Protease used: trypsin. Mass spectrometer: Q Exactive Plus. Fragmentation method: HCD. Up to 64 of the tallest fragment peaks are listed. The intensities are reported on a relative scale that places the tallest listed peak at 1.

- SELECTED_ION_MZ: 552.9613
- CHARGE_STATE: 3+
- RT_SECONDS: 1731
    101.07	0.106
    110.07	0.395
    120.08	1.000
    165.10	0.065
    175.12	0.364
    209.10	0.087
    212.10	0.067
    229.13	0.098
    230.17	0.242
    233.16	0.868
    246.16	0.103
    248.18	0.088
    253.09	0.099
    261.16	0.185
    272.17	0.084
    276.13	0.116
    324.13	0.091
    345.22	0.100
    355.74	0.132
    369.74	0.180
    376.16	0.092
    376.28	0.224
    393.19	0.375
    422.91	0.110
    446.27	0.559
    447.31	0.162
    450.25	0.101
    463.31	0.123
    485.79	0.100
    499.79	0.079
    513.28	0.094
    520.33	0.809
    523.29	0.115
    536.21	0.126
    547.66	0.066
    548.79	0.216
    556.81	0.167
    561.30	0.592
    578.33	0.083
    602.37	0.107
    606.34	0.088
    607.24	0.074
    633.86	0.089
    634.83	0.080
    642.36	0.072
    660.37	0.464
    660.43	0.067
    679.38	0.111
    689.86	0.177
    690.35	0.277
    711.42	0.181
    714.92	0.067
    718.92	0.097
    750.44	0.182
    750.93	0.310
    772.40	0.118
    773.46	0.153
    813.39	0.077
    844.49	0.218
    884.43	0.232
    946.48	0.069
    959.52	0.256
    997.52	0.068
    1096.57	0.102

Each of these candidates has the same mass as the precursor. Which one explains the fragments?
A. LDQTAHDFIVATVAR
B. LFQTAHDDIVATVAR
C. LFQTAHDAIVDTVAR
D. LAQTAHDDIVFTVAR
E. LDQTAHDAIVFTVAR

C: LFQTAHDAIVDTVAR.

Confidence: secure
Ions assigned:
* 120.08 = imm. F
* 233.16 = a2
* 561.30 = b5
* 446.27 = y4
* 660.37 = y6
* 110.07 = imm. H
* 175.12 = y1
* 690.35 = y13-NH3^2
* 959.52 = y9
* 884.43 = b8
* 844.49 = y8
* 548.79 = b10^2
* 261.16 = b2
* 689.86 = y13-H2O^2
* 773.46 = y7
* 772.40 = y14^2
* 276.13 = int(FQ)
* 101.07 = imm. Q
* 246.16 = y2
* 1096.57 = b10
* 345.22 = y3
* 253.09 = int(HD)
* 229.13 = y2-NH3
* 324.13 = int(AHD)
* 209.10 = int(AH)
* 634.83 = y12^2
* 813.39 = b7
* 642.36 = y6-H2O
* 997.52 = b9